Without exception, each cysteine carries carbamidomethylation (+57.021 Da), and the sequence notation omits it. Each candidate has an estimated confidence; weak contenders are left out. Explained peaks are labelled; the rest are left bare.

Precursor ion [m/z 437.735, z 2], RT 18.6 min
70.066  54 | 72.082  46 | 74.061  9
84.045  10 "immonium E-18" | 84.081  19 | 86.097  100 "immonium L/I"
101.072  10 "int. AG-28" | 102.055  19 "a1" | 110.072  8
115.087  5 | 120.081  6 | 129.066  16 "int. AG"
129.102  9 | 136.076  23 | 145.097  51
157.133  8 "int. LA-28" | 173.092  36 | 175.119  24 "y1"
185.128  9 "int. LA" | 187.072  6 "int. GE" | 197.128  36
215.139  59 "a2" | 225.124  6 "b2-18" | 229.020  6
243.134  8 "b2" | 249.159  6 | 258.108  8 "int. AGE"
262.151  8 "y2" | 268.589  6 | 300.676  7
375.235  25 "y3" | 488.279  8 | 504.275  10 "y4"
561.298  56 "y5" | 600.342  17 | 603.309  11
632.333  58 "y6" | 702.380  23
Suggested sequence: ELAGELSR - secure, 99%
Molecular formula: C36H63N11O14
Intensity explained: 53%
Backbone bonds with an ion: 6 of 7
From protein: aminomethyltransferase (gcvT, A0A0H3CD57)
Protein positions: 282-289
Organism: Caulobacter vibrioides
Order taken from the database: E1-L2

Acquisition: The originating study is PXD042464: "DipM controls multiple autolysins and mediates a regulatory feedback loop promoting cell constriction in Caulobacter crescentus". The material is from Caulobacter vibrioides. Formaldehyde-crosslinked cells grown in M2G with xylose were lysed (French press, Triton X-100), anti-FLAG magnetic bead pull-down, on-bead trypsin digestion, C18 cleanup, LC-MS/MS on Q Exactive Plus. Recorded for this sample: strain: NA1000 derivative; material: cells; extract: anti-FLAG co-immunoprecipitation after formaldehyde crosslinking. Proteolysis: trypsin. Tandem mass spectra were obtained on Q Exactive Plus by means of HCD fragmentation.